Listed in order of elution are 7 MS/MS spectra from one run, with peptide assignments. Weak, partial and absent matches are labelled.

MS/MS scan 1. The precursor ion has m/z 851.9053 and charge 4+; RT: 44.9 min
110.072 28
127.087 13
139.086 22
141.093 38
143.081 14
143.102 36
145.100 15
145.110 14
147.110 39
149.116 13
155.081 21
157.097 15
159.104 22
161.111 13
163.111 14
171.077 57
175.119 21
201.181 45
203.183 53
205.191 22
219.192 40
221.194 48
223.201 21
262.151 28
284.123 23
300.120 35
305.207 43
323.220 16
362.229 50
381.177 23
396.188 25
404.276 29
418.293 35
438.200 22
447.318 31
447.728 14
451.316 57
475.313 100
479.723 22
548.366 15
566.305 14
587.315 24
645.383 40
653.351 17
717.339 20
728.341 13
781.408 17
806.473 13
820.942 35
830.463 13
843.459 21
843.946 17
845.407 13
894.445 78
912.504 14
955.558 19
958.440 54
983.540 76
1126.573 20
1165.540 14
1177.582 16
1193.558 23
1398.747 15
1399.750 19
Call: (itraq8)-GLP(ox)GPP(ox)GAP(ox)GPQGFQGPPGEP(ox)GEP(ox)GASGPM(ox)GPR, 30%
Neutral mass: 3403.592 Da
Identified fragments:
110.072 28 unknown
127.087 13 unknown
139.086 22 unknown
141.093 38 unknown
143.081 14 unknown
143.102 36 unknown
145.100 15 unknown
145.110 14 unknown
147.110 39 unknown
149.116 13 unknown
155.081 21 unknown
157.097 15 unknown
159.104 22 unknown
161.111 13 unknown
163.111 14 unknown
171.077 57 unknown
175.119 21 y1
201.181 45 unknown
203.183 53 unknown
205.191 22 unknown
219.192 40 unknown
221.194 48 unknown
223.201 21 unknown
262.151 28 unknown
284.123 23 internal-PGE
300.120 35 internal-GEP(ox)
305.207 43 unknown
323.220 16 unknown
362.229 50 b1
381.177 23 internal-P(ox)GPP(ox)
396.188 25 internal-P(ox)GPQ
404.276 29 unknown
418.293 35 unknown
438.200 22 internal-P(ox)GPP(ox)G
447.318 31 a2
447.728 14 unknown
451.316 57 unknown
475.313 100 b2
479.723 22 y10++
548.366 15 unknown
566.305 14 y6-CH4SO
587.315 24 unknown
645.383 40 b4
653.351 17 unknown
717.339 20 y7
728.341 13 unknown
781.408 17 unknown
806.473 13 unknown
820.942 35 unknown
830.463 13 unknown
843.459 21 unknown
843.946 17 unknown
845.407 13 y9
894.445 78 y10-CH4SO
912.504 14 b7
955.558 19 unknown
958.440 54 y10
983.540 76 b8
1126.573 20 unknown
1165.540 14 unknown
1177.582 16 unknown
1193.558 23 unknown
1398.747 15 unknown
1399.750 19 unknown

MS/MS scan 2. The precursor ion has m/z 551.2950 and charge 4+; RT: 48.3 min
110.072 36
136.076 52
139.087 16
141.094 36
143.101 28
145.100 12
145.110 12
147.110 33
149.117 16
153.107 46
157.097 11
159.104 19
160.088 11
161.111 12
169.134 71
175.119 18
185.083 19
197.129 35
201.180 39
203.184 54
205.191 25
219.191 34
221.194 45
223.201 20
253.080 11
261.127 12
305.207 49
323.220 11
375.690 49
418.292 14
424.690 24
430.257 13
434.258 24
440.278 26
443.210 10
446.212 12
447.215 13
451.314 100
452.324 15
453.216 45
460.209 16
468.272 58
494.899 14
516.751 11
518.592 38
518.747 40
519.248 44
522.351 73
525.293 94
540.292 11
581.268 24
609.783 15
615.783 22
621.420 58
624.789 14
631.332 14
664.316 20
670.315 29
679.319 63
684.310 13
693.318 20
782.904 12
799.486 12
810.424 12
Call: no peptide assigned
Neutral mass: 2201.151 Da

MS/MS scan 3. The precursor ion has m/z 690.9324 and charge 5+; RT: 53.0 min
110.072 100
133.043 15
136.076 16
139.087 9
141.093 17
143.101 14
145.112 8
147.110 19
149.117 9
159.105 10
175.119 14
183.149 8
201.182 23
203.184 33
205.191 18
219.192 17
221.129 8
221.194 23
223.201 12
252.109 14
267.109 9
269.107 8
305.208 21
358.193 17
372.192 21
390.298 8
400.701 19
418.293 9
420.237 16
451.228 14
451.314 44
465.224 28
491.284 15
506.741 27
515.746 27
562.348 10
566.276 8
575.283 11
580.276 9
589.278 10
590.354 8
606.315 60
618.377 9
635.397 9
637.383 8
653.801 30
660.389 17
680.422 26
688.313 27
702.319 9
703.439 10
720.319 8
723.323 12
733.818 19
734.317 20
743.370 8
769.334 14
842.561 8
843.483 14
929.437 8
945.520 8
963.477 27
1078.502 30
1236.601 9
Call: (itraq8)-WDHGETFEC(cam)AVMHEALHNHYTQK(itraq8) via the M+2 peak, 95% / (itraq8)-WDHGETFEC(cam)AVMHEALHN(deam)HYTQK(itraq8) via the M+1 peak, 5%
Neutral mass: 3449.626 Da (M+2 peak)
Identified fragments (top candidate):
110.072 100 imm(H)
133.043 15 imm(C(cam))
136.076 16 imm(Y)
139.087 9 unknown
141.093 17 unknown
143.101 14 unknown
145.112 8 unknown
147.110 19 unknown
149.117 9 unknown
159.105 10 unknown
175.119 14 unknown
183.149 8 unknown
201.182 23 unknown
203.184 33 unknown
205.191 18 unknown
219.192 17 unknown
221.129 8 unknown
221.194 23 unknown
223.201 12 unknown
252.109 14 internal-HN
267.109 9 internal-HE
269.107 8 internal-MH
305.208 21 unknown
358.193 17 unknown
372.192 21 b3++
390.298 8 unknown
400.701 19 b4++
418.293 9 unknown
420.237 16 unknown
451.228 14 internal-HEAL
451.314 44 y1
465.224 28 b5++
491.284 15 b1
506.741 27 b6-H2O++
515.746 27 b6++
562.348 10 y2-NH3
566.276 8 unknown
575.283 11 unknown
580.276 9 b7-H2O++
589.278 10 b7++
590.354 8 unknown
606.315 60 b2
618.377 9 unknown
635.397 9 unknown
637.383 8 unknown
653.801 30 b8++
660.389 17 unknown
680.422 26 y3
688.313 27 unknown
702.319 9 unknown
703.439 10 unknown
720.319 8 unknown
723.323 12 unknown
733.818 19 b9++
734.317 20 b9++ isotope
743.370 8 b3
769.334 14 b10++
842.561 8 unknown
843.483 14 y4
929.437 8 b5
945.520 8 unknown
963.477 27 unknown
1078.502 30 unknown
1236.601 9 unknown

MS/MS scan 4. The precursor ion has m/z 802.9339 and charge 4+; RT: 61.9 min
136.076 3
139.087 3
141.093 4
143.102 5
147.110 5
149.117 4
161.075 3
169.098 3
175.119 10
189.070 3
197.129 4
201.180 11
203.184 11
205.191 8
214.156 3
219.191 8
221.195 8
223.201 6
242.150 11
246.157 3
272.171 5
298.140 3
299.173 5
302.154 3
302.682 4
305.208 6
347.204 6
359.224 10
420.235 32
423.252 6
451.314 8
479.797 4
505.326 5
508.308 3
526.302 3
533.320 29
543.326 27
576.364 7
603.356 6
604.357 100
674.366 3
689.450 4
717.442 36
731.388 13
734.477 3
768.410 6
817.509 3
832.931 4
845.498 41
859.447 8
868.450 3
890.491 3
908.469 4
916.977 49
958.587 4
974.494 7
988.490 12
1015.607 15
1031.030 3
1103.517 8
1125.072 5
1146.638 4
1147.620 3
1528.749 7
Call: (itraq8)-DLAIQLGMLDPAEK(itraq8)DEQGMPVTAR via the M+2 peak, 99%
Neutral mass: 3207.706 Da (M+2 peak)
Identified fragments:
136.076 3 unknown
139.087 3 unknown
141.093 4 unknown
143.102 5 unknown
147.110 5 unknown
149.117 4 unknown
161.075 3 internal-GM-CO
169.098 3 internal-PA
175.119 10 y1
189.070 3 internal-GM
197.129 4 internal-PV
201.180 11 unknown
203.184 11 unknown
205.191 8 unknown
214.156 3 internal-IQ-CO
219.191 8 unknown
221.195 8 unknown
223.201 6 unknown
242.150 11 internal-IQ
246.157 3 y2
272.171 5 y5++
298.140 3 internal-PAE
299.173 5 internal-QLG
302.154 3 internal-LGM
302.682 4 unknown
305.208 6 unknown
347.204 6 y3
359.224 10 unknown
420.235 32 b1
423.252 6 unknown
451.314 8 unknown
479.797 4 unknown
505.326 5 a2
508.308 3 unknown
526.302 3 y5-NH3
533.320 29 b2
543.326 27 y5
576.364 7 a3
603.356 6 unknown
604.357 100 b3
674.366 3 y6
689.450 4 a4
717.442 36 b4
731.388 13 y7
734.477 3 unknown
768.410 6 y11++
817.509 3 a5
832.931 4 y12++
845.498 41 b5
859.447 8 y8
868.450 3 y13++
890.491 3 unknown
908.469 4 y14-NH3++
916.977 49 y14++
958.587 4 b6
974.494 7 y15++
988.490 12 y9
1015.607 15 b7
1031.030 3 y16++
1103.517 8 y10
1125.072 5 y18++
1146.638 4 b8
1147.620 3 unknown
1528.749 7 unknown

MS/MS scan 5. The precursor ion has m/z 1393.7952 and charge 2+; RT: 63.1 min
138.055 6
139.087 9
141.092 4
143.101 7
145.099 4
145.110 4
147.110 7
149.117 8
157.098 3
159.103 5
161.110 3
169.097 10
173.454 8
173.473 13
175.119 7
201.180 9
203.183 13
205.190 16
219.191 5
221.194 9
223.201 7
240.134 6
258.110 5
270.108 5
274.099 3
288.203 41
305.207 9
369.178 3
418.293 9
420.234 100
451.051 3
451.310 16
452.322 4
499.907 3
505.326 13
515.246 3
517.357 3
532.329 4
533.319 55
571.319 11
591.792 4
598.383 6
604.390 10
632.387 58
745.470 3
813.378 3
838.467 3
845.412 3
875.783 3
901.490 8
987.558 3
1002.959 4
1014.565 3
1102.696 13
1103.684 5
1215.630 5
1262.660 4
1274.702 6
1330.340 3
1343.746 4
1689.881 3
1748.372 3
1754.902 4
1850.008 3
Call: (itraq8)-DIVPGDIVEVAVGDK(itraq8)VPADLR via the M+1 peak, 40% / (itraq8)-DIVPGDIVEVAVGDK(itraq8)VPADIR via the M+1 peak, 40%
Neutral mass: 2785.576 Da (M+1 peak)
Identified fragments (top candidate):
138.055 6 unknown
139.087 9 unknown
141.092 4 unknown
143.101 7 unknown
145.099 4 unknown
145.110 4 unknown
147.110 7 unknown
149.117 8 unknown
157.098 3 internal-VG
159.103 5 unknown
161.110 3 unknown
169.097 10 internal-PA
173.454 8 unknown
173.473 13 unknown
175.119 7 y1
201.180 9 unknown
203.183 13 unknown
205.190 16 unknown
219.191 5 unknown
221.194 9 unknown
223.201 7 unknown
240.134 6 unknown
258.110 5 unknown
270.108 5 internal-PGD
274.099 3 unknown
288.203 41 y2
305.207 9 unknown
369.178 3 internal-VPGD
418.293 9 unknown
420.234 100 b1
451.051 3 unknown
451.310 16 unknown
452.322 4 unknown
499.907 3 unknown
505.326 13 a2
515.246 3 unknown
517.357 3 unknown
532.329 4 unknown
533.319 55 b2
571.319 11 y5
591.792 4 unknown
598.383 6 unknown
604.390 10 a3
632.387 58 b3
745.470 3 unknown
813.378 3 unknown
838.467 3 unknown
845.412 3 unknown
875.783 3 unknown
901.490 8 b6
987.558 3 unknown
1002.959 4 unknown
1014.565 3 b7
1102.696 13 y7
1103.684 5 unknown
1215.630 5 unknown
1262.660 4 unknown
1274.702 6 unknown
1330.340 3 unknown
1343.746 4 unknown
1689.881 3 unknown
1748.372 3 unknown
1754.902 4 unknown
1850.008 3 unknown

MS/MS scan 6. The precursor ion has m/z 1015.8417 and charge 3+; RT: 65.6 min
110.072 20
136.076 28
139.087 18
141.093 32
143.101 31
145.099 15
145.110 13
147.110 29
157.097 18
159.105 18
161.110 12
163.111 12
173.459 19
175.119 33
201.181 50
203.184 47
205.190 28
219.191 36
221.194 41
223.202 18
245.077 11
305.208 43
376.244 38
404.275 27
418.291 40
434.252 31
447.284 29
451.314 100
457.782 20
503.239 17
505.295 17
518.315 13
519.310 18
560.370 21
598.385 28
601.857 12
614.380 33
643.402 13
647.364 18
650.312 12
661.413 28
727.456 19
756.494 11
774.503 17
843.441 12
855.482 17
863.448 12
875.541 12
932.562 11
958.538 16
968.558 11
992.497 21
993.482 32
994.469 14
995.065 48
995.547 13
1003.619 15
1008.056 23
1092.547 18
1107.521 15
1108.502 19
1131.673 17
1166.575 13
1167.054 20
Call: (itraq8)-AALTITGAQANDEADYFC(cam)TLYK(itraq8) via the M+1 peak, 90%
Neutral mass: 3044.503 Da (M+1 peak)
Identified fragments:
110.072 20 unknown
136.076 28 imm(Y)
139.087 18 unknown
141.093 32 unknown
143.101 31 unknown
145.099 15 unknown
145.110 13 unknown
147.110 29 unknown
157.097 18 unknown
159.105 18 unknown
161.110 12 unknown
163.111 12 unknown
173.459 19 unknown
175.119 33 unknown
201.181 50 unknown
203.184 47 unknown
205.190 28 unknown
219.191 36 unknown
221.194 41 unknown
223.202 18 unknown
245.077 11 unknown
305.208 43 cleaved tag
376.244 38 b1
404.275 27 unknown
418.291 40 unknown
434.252 31 unknown
447.284 29 b2
451.314 100 y1
457.782 20 unknown
503.239 17 unknown
505.295 17 unknown
518.315 13 unknown
519.310 18 unknown
560.370 21 b3
598.385 28 unknown
601.857 12 unknown
614.380 33 y2
643.402 13 b4-H2O
647.364 18 unknown
650.312 12 unknown
661.413 28 b4
727.456 19 y3
756.494 11 b5-H2O
774.503 17 b5
843.441 12 unknown
855.482 17 unknown
863.448 12 unknown
875.541 12 b6
932.562 11 b7
958.538 16 unknown
968.558 11 unknown
992.497 21 unknown
993.482 32 unknown
994.469 14 unknown
995.065 48 unknown
995.547 13 unknown
1003.619 15 b8
1008.056 23 unknown
1092.547 18 unknown
1107.521 15 unknown
1108.502 19 unknown
1131.673 17 b9
1166.575 13 unknown
1167.054 20 unknown

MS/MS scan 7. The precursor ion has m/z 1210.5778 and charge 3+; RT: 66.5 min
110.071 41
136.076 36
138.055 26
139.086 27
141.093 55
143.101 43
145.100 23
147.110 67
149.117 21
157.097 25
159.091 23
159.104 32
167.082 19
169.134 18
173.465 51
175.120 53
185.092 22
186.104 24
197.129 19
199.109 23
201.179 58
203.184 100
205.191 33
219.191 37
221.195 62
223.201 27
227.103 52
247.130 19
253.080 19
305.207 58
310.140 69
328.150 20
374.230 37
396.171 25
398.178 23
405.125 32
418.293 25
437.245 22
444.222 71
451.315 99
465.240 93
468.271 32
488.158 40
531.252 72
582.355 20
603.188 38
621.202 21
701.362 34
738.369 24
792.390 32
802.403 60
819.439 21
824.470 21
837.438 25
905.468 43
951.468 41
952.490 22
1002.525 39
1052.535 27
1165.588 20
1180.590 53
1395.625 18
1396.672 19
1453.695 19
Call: (itraq8)-NSMTVNWEEPEYDGGSPVTGYWLEMK(itraq8) via the M+2 peak, 60%
Neutral mass: 3628.712 Da (M+2 peak)
Identified fragments:
110.071 41 unknown
136.076 36 imm(Y)
138.055 26 unknown
139.086 27 unknown
141.093 55 unknown
143.101 43 unknown
145.100 23 unknown
147.110 67 unknown
149.117 21 unknown
157.097 25 unknown
159.091 23 imm(W)
159.104 32 unknown
167.082 19 unknown
169.134 18 unknown
173.465 51 unknown
175.120 53 unknown
185.092 22 unknown
186.104 24 unknown
197.129 19 unknown
199.109 23 unknown
201.179 58 unknown
203.184 100 unknown
205.191 33 unknown
219.191 37 unknown
221.195 62 unknown
223.201 27 unknown
227.103 52 unknown
247.130 19 unknown
253.080 19 unknown
305.207 58 cleaved tag
310.140 69 unknown
328.150 20 unknown
374.230 37 unknown
396.171 25 unknown
398.178 23 unknown
405.125 32 unknown
418.293 25 unknown
437.245 22 unknown
444.222 71 unknown
451.315 99 y1
465.240 93 unknown
468.271 32 unknown
488.158 40 unknown
531.252 72 unknown
582.355 20 y2
603.188 38 unknown
621.202 21 unknown
701.362 34 unknown
738.369 24 b4
792.390 32 unknown
802.403 60 unknown
819.439 21 b5-H2O
824.470 21 y4
837.438 25 b5
905.468 43 unknown
951.468 41 b6
952.490 22 unknown
1002.525 39 unknown
1052.535 27 unknown
1165.588 20 unknown
1180.590 53 unknown
1395.625 18 b9
1396.672 19 unknown
1453.695 19 unknown

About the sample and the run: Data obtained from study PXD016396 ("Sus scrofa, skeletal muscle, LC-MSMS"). Source species: Sus scrofa domesticus. Conditions of this sample: run type: fraction series; strain: Duroc x Landrace x Large White crossbred; material: longissimus dorsi skeletal muscle; multiplexed diets: control (1.31% lysine), lysine deficiency (0.83% lysine), lysine rescue, pooled reference; fraction: 14. enzyme=trypsin. Fragment spectra were generated by HCD and measured on Orbitrap Fusion.